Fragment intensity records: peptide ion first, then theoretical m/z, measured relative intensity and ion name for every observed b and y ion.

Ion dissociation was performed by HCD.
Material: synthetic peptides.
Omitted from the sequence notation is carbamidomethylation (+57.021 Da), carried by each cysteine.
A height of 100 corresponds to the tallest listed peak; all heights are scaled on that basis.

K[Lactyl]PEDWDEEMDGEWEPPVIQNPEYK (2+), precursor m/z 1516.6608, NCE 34
147.113   2 <y1>
298.176   11 <b2>
310.176   27 <y2>
427.219   20 <b3>
439.219   4 <y3>
536.271   49 <y4>
542.246   17 <b4>
650.314   27 <y5>
728.325   8 <b5>
778.373   13 <y6>
843.352   14 <b6>
891.457   21 <y7>
1087.578   13 <y9>
1101.437   5 <b8>
1184.631   100 <y10>
1313.674   5 <y11>
1499.753   4 <y12>
1533.569   4 <b12>

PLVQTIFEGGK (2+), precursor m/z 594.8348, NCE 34
147.113   12 <y1>
204.134   9 <y2>
211.144   100 <b2>
261.156   33 <y3>
310.213   21 <b3>
390.198   23 <y4>
438.271   7 <b4>
537.267   44 <y5>
539.319   3 <b5>
650.351   17 <y6>
751.398   41 <y7>
879.457   37 <y8>
978.525   60 <y9>
1091.609   18 <y10>

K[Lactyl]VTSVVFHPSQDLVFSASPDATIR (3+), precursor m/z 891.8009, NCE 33
175.119   20 <y1>
201.123   7 <b3++>
288.203   4 <y2>
300.192   44 <b2>
336.687   7 <y6++>
389.251   5 <y3>
401.239   23 <b3>
417.242   3 <b7++>
460.288   45 <y4>
488.271   3 <b4>
534.298   3 <b9++>
587.340   5 <b5>
672.367   51 <y6>
696.362   3 <y13++>
699.357   16 <b12++>
755.899   6 <b13++>
759.400   51 <y7>
760.391   16 <y14++>
830.437   41 <y8>
852.434   4 <y16++>
917.469   69 <y9>
920.963   10 <y17++>
970.536   8 <b8>
1044.031   6 <y19++>
1064.537   100 <y10>
1163.605   26 <y11>
1187.605   24 <y22++>
1237.140   4 <y23++>
1276.690   16 <y12>
1391.717   8 <y13>
1397.706   6 <b12>
1510.790   9 <b13>
1606.807   8 <y15>
1609.858   6 <b14>
1703.860   56 <y16>
1840.919   4 <y17>
1987.987   4 <y18>

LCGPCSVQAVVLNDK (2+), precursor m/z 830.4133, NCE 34
147.113   73 <y1>
262.140   37 <y2>
274.122   40 <b2>
331.143   11 <b3>
376.183   74 <y3>
489.267   100 <y4>
588.335   77 <y5>
665.345   47 <y12++>
687.404   35 <y6>
758.441   56 <y7>
886.499   68 <y8>
973.423   13 <b9>
985.568   47 <y9>
1072.600   50 <y10>
1232.630   26 <y11>
1329.683   32 <y12>
1386.705   73 <y13>

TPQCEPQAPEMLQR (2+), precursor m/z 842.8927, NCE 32
175.119   17 <y1>
199.108   12 <b2>
303.178   3 <y2>
327.166   7 <b3>
416.262   7 <y3>
487.197   12 <b4>
535.277   10 <y9++>
547.302   13 <y4>
616.240   33 <b5>
676.345   1 <y5>
743.842   3 <y12++>
773.397   44 <y6>
792.369   23 <y13++>
841.351   2 <b7>
844.435   72 <y7>
912.388   6 <b8>
1009.441   1 <b9>
1069.546   100 <y9>
1138.483   1 <b10>
1198.589   13 <y10>
1269.524   1 <b11>
1358.619   13 <y11>
1486.678   7 <y12>
1510.667   1 <b13>

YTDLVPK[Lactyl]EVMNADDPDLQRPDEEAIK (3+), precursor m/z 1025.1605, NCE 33
147.113   9 <y1>
260.197   6 <y2>
265.118   13 <b2>
331.234   4 <y3>
380.145   100 <b3>
460.277   5 <y4>
493.229   34 <b4>
589.319   12 <y5>
592.298   11 <b5>
599.825   4 <y10++>
657.338   8 <y11++>
705.865   30 <y12++>
763.378   5 <y13++>
801.399   12 <y7>
856.410   3 <y15++>
913.432   4 <y16++>
978.952   9 <y17++>
1028.486   9 <y18++>
1085.559   3 <y9>
1093.008   8 <y19++>
1193.066   3 <y20++>
1198.643   19 <y10>
1241.592   58 <y21++>
1243.081   38 <b21++>
1291.126   3 <y22++>
1410.722   67 <y12>
1525.749   12 <y13>
1640.776   5 <y14>
1711.813   4 <y15>
1825.856   5 <y16>
1956.897   4 <y17>

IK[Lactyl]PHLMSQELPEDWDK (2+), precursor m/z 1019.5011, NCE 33
147.113   16 <y1>
262.140   24 <y2>
314.207   25 <b2>
448.219   29 <y3>
548.319   12 <b4>
563.246   22 <y4>
568.792   2 <b9++>
661.403   11 <b5>
692.289   4 <y5>
789.341   100 <y6>
792.444   5 <b6>
814.375   15 <y13++>
862.901   26 <y14++>
902.425   19 <y7>
962.959   4 <y15++>
1007.534   6 <b8>
1031.468   6 <y8>
1136.577   17 <b9>
1159.527   4 <y9>
1246.559   22 <y10>
1249.661   12 <b10>
1377.599   28 <y11>
1490.683   21 <y12>
1590.783   3 <b13>
1627.742   6 <y13>
1724.795   17 <y14>